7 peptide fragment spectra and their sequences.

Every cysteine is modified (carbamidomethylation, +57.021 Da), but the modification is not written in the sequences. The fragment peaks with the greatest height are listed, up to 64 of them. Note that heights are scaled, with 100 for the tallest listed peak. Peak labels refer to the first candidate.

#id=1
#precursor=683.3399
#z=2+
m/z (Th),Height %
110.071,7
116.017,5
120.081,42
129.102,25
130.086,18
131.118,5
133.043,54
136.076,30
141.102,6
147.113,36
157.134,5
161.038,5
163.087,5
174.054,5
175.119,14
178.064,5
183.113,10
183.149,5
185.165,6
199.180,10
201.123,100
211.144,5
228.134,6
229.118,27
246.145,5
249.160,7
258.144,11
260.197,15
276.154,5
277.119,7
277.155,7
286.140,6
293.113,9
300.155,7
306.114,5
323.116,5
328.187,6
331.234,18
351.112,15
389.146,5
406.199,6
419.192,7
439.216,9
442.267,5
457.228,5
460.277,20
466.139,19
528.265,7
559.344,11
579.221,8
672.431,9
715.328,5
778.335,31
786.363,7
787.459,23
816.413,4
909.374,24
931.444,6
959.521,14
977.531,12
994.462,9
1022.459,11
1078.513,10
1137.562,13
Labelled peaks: 147.113 (y1 +K), 260.197 (y2 +L), 331.234 (y3 +A), 460.277 (y4 +E), 559.344 (y5 +V), 672.431 (y6 +L), 787.459 (y7 +D), 977.531 (y8 +W[Trp->Kynurenin]), 1137.562 (y9 +C), 229.118 (b2 +DL), 389.146 (b3 +C), 579.221 (b4 +W[Trp->Kynurenin]), 129.102 (y1-H2O), 130.086 (y1-NH3), 442.267 (y4-H2O), 959.521 (y8-H2O), 201.123 (a2), 300.155 (int VEA), 328.187 (int DLV), 419.192 (int W[Trp->Kynurenin]DL), 457.228 (int DLVE), 466.139 (int CW[Trp->Kynurenin]D), 133.043 (immonium C(cam))
Peptide: DLCW[Trp->Kynurenin]DLVEALK (0.90)

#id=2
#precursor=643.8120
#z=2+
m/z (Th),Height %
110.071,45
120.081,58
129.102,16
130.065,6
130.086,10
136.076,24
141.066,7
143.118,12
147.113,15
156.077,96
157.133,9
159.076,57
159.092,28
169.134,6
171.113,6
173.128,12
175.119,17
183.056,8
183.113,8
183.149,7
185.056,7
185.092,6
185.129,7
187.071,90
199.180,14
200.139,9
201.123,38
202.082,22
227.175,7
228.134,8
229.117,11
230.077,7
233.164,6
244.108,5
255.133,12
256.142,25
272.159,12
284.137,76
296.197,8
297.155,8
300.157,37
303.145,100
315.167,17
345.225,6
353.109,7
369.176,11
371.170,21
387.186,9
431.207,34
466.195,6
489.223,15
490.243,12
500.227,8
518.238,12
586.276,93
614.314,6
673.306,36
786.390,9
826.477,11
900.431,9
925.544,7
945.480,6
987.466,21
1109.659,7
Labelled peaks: 156.077 (y1 +H), 303.145 (y2 +F), 489.223 (y3 +W), 586.276 (y4 +P), 673.306 (y5 +S), 786.390 (y6 +L), 900.431 (y7 +N), 987.466 (y8 +S), 187.071 (b2 +DA), 300.157 (b3 +L), 387.186 (b4 +S), 614.314 (b6 +NL), 369.176 (b4-H2O), 159.076 (a2), 272.159 (a3), 157.133 (int AL-CO), 173.128 (int LS-CO), 183.113 (int LS-H2O), 185.092 (int SP), 185.129 (int AL), 200.139 (int NL-CO), 201.123 (int LS), 202.082 (int SN), 228.134 (int NL), 256.142 (int PW-CO), 284.137 (int PW), 297.155 (int LSN-H2O), 315.167 (int LSN), 371.170 (int SPW), 431.207 (int PWF), 518.238 (int SPWF), 110.071 (immonium H), 120.081 (immonium F), 159.092 (immonium W)
Peptide: DALSNLSPWFH (0.99)

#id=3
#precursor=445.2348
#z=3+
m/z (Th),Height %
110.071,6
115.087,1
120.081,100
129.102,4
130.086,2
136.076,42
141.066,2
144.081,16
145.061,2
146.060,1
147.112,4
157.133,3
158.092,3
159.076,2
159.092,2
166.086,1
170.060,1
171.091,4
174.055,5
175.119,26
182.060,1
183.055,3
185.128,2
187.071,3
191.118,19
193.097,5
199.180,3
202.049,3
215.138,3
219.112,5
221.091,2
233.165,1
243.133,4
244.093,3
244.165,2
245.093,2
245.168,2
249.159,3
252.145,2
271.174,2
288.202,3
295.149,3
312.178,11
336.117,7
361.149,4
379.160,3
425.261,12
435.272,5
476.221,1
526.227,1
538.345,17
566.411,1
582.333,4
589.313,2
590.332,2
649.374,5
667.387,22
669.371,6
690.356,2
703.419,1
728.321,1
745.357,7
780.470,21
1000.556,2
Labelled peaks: 175.119 (y1 +R), 312.178 (y2 +H), 425.261 (y3 +L), 538.345 (y4 +L), 667.387 (y5 +E), 780.470 (y6 +L), 1000.556 (y8 +GY), 219.112 (b2 +FA), 158.092 (y1-NH3), 295.149 (y2-NH3), 649.374 (y5-H2O), 191.118 (a2), 159.076 (int AD-CO), 187.071 (int AD), 193.097 (int GY-CO), 215.138 (int LE-CO), 221.091 (int GY), 243.133 (int LE), 244.093 (int ADG), 336.117 (int DGY), 110.071 (immonium H), 120.081 (immonium F), 136.076 (immonium Y)
Peptide: FADGYLELLHR (0.99)

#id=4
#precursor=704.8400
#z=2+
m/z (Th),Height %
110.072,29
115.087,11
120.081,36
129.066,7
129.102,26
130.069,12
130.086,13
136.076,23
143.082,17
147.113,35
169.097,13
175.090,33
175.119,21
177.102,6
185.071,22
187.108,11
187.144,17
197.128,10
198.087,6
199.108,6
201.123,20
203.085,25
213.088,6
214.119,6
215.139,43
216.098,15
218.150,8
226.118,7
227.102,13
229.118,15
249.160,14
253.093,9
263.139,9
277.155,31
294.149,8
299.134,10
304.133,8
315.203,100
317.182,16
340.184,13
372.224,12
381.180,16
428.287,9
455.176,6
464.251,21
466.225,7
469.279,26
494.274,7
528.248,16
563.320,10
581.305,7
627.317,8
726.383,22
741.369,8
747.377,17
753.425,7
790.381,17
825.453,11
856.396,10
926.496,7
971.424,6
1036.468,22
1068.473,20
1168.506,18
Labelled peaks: 147.113 (y1 +K), 294.149 (y2 +M[Oxidation]), 381.180 (y3 +S), 528.248 (y4 +F), 627.317 (y5 +V), 790.381 (y6 +Y), 203.085 (b2 +MA), 304.133 (b3 +T), 129.102 (y1-H2O), 130.086 (y1-NH3), 317.182 (y3-CH4SO), 464.251 (y4-CH4SO), 563.320 (y5-CH4SO), 726.383 (y6-CH4SO), 825.453 (y7-CH4SO), 926.496 (y8-CH4SO), 175.090 (a2), 120.081 (immonium F), 136.076 (immonium Y)
Peptide: MATNTVYVFSM[Oxidation]K selected as M+1 (0.99)

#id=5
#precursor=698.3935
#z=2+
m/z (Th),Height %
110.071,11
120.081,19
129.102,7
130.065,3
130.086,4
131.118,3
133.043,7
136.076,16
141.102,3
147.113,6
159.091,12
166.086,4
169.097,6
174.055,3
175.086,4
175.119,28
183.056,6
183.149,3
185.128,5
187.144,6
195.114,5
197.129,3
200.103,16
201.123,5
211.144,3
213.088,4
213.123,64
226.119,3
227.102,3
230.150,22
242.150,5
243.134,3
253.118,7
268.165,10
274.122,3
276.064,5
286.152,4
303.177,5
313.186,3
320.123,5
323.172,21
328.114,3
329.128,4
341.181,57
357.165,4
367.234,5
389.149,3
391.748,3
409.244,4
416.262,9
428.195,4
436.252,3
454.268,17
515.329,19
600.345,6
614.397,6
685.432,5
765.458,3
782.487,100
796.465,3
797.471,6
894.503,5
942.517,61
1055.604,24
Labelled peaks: 175.119 (y1 +R), 303.177 (y2 +Q), 416.262 (y3 +L), 515.329 (y4 +V), 614.397 (y5 +V), 685.432 (y6 +A), 782.487 (y7 +P), 391.748 (y7++), 942.517 (y8 +C), 1055.604 (y9 +L), 213.123 (b2 +[Formyl]-LA), 341.181 (b3 +Q), 454.268 (b4 +L), 286.152 (y2-NH3), 765.458 (y7-NH3), 195.114 (b2-H2O), 323.172 (b3-H2O), 436.252 (b4-H2O), 185.128 (a2), 313.186 (a3), 141.102 (int PA-CO), 169.097 (int PA), 200.103 (int AQ), 242.150 (int QL), 268.165 (int PAV), 274.122 (int LC), 329.128 (int CPA), 367.234 (int PAVV), 428.195 (int CPAV), 133.043 (immonium C(cam))
Peptide: [Formyl]-LAQLCPAVVLQR (0.85)

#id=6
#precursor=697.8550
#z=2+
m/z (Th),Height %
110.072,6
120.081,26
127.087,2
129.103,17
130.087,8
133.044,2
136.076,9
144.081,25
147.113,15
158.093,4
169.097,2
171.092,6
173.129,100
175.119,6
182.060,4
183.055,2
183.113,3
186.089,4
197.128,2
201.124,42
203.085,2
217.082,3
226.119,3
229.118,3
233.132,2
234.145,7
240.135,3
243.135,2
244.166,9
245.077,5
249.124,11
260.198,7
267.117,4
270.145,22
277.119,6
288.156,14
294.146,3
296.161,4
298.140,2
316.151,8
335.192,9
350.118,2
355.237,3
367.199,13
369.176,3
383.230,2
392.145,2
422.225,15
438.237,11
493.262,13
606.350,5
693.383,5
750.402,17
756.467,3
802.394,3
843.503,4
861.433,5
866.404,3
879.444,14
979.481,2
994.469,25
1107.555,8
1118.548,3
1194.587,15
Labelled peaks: 147.113 (y1 +K), 234.145 (y2 +S), 335.192 (y3 +T), 422.225 (y4 +S), 493.262 (y5 +A), 606.350 (y6 +L), 693.383 (y7 +S), 750.402 (y8 +G), 879.444 (y9 +E), 994.469 (y10 +D), 1107.555 (y11 +L), 1194.587 (y12 +S), 201.124 (b2 +SL), 288.156 (b3 +S), 129.103 (y1-H2O), 130.087 (y1-NH3), 861.433 (y9-H2O), 183.113 (b2-H2O), 270.145 (b3-H2O), 383.230 (b4-H2O), 173.129 (a2), 217.082 (int DE-CO), 229.118 (int LD), 245.077 (int DE), 298.140 (int SLD-H2O), 316.151 (int SLD)
Peptide: SLSLDEGSLASTSK (0.99)

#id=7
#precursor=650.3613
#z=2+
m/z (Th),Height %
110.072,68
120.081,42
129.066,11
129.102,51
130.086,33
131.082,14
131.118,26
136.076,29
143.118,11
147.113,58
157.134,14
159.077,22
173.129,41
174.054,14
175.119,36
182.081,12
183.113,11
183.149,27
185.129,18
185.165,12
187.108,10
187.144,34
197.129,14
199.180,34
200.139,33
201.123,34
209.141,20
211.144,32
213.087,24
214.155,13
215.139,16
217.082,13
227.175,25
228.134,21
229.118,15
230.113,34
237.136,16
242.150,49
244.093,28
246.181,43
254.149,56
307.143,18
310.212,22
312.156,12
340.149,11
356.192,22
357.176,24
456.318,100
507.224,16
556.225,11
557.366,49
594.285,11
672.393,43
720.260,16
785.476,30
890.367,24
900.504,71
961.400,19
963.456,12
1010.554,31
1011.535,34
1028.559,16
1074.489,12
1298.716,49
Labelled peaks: 147.113 (y1 +K), 246.181 (y2 +V), 456.318 (y4 +PI), 557.366 (y5 +T), 672.393 (y6 +D), 785.476 (y7 +I), 900.504 (y8 +D), 1028.559 (y9 +Q), 159.077 (b2 +AS), 129.102 (y1-H2O), 130.086 (y1-NH3), 1010.554 (y9-H2O), 1011.535 (y9-NH3), 254.149 (b3-H2O), 131.082 (a2), 310.212 (int PIV), 357.176 (int LQD)
Peptide: ASLQDIDTPIVK (0.99)

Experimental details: The study's record names Spodoptera frugiperda and Trichoplusia ni. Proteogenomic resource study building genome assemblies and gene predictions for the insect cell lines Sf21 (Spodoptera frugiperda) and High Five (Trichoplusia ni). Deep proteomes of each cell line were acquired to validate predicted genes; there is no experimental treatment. Peptides were produced with trypsin as the protease. Fragment m/z values are singly charged equivalents where a charge could be assigned, and as recorded otherwise.